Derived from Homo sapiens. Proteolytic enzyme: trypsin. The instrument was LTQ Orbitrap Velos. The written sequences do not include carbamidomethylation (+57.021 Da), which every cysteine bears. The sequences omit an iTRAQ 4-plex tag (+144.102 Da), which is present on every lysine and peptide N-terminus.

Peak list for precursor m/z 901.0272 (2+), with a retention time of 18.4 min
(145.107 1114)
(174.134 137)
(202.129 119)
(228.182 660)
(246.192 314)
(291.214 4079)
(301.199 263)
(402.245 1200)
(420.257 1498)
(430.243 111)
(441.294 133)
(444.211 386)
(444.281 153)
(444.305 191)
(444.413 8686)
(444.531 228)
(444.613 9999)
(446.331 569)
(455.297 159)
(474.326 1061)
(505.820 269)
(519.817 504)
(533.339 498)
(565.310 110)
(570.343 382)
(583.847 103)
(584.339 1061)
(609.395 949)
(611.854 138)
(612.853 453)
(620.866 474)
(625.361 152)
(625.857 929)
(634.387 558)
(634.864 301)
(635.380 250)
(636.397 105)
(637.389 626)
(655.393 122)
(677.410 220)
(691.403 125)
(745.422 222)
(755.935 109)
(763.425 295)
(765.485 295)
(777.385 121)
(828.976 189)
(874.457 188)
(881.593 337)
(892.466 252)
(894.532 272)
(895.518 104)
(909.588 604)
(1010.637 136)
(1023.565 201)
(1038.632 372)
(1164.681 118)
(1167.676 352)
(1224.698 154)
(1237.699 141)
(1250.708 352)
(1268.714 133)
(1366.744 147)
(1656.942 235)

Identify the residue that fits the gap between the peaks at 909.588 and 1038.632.
Taking the difference yields 129.044, in agreement with glutamate (E), residue mass 129.043.

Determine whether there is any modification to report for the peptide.
None to report.

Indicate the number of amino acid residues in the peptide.
10 residues in total.

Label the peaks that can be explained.
291.214 -> y1; 420.257 -> y2; 533.339 -> y3; 634.387 -> y4; 763.425 -> y5; 892.466 -> y6; 1164.681 -> y7; 202.129 -> b1; 474.326 -> b2; 637.389 -> b3; 909.588 -> b4; 1038.632 -> b5; 519.817 -> b5++; 1167.676 -> b6; 584.339 -> b6++; 1268.714 -> b7; 634.864 -> b7++; 691.403 -> b8++; 755.935 -> b9++; 402.245 -> y2-H2O; 745.422 -> y5-H2O; 874.457 -> y6-H2O; 1250.708 -> b7-H2O; 625.857 -> b7-H2O++; 174.134 -> a1; 446.331 -> a2; 609.395 -> a3; 881.593 -> a4; 1010.637 -> a5; 565.310 -> int(YKE); 145.107 -> tag ion

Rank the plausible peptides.
GKYKEETIEK 99%

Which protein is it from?
Large ribosomal subunit protein uL24 (RPL26, P61254), residues 133 to 142.

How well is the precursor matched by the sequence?
The error is -4.5 ppm relative to the theoretical m/z of 901.0313.

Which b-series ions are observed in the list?
b1, b2, b3, b4, b5, b6, b7, b8 and b9.

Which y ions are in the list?
y1, y2, y3, y4, y5, y6 and y7.